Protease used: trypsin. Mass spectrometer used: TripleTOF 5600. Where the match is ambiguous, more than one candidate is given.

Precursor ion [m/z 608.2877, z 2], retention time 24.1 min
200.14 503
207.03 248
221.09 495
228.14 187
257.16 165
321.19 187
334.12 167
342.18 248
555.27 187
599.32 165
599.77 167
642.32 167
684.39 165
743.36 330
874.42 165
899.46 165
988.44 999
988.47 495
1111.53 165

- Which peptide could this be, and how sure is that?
  - NINMTSYASSK (prob. 99%)

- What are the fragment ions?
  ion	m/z
a(2)	200.14
b(2)	228.14
b(3)	342.18
y(5)	555.27
precursor-NH3++	599.77
y(6)	642.32
y(7)	743.36
y(8)	874.42
y(9)	988.44

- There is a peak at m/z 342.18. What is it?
  m/z 342.18 is assigned as b(3), that is, the first 3 residues (NIN), charge 1+.

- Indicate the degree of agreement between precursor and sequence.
  The mass error is +0.6 ppm, as the calculated m/z is 608.2873.

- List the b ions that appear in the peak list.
  b2 and b3.